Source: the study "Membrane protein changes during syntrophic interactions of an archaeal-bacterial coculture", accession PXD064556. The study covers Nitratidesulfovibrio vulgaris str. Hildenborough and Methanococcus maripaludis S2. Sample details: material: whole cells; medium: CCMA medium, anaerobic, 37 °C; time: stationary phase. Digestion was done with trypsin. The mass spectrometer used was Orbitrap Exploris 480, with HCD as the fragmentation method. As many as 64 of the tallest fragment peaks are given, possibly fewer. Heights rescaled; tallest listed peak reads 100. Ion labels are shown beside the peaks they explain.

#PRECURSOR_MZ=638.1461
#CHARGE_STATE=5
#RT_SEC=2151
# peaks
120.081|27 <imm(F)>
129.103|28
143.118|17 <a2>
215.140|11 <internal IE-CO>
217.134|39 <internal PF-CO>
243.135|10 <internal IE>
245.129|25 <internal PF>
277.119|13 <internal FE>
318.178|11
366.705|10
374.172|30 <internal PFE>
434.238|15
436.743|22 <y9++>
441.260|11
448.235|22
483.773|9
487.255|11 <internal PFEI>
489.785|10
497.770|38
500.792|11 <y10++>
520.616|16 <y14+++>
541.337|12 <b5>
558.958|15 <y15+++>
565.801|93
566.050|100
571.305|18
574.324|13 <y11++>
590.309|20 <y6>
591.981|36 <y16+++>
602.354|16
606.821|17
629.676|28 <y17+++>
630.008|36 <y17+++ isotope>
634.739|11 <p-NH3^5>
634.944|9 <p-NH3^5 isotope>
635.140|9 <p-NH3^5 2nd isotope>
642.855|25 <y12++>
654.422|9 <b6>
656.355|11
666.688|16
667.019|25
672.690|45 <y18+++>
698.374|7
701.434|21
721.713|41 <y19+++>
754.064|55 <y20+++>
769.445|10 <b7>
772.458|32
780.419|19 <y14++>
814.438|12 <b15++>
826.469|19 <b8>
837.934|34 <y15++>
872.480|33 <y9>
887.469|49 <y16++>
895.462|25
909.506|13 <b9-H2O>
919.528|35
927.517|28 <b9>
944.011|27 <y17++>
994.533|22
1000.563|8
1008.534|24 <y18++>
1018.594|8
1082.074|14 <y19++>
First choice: GLKIELDGTPFEIVDFQHFKPGKGGAMVR
Posterior probability: 99%
Monoisotopic mass: 3185.6696 Da
Error: +7.7 ppm
Share of listed intensity explained: 59%
Cleavages seen: 16 of 28
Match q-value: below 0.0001
Organism: Nitratidesulfovibrio vulgaris
Measured neutral mass: 3185.694 Da
Residues the ladder does not order: G1-E5, F16-Q17, P21-K23, G24-R29